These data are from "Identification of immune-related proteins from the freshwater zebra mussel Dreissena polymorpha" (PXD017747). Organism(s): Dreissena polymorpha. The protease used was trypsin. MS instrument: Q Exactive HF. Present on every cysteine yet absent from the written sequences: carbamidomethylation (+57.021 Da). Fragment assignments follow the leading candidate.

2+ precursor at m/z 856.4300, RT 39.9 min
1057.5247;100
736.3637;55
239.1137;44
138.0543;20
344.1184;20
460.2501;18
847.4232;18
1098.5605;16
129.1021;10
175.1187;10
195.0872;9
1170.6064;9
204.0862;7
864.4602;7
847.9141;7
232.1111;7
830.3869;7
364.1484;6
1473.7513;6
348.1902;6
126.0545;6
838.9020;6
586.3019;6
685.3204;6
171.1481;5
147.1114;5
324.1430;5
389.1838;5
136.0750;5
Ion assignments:
- 147.1114: y1 +K
- 348.1902: y3 +NS
- 736.3637: y7
- 864.4602: y8 +K
- 1098.5605: y10 +AY
- 1473.7513: y13 +FDL
- 239.1137: b2 +HT
- 685.3204: b6
- 129.1021: y1-H2O
- 830.3869: b7-H2O
- 847.4232: parent-H2O 2+
- 847.9141: parent-NH3 2+
- 364.1484: internal-TFD
- 389.1838: internal-PGYA
- 136.0750: Imm-Y
Ranked matches:
- HTFDLAYKPGYANSK, 99%
Modified residues: none
Formula: C79H114N20O23
Precursor error: +5.2 ppm
Bond coverage: 7 of 14
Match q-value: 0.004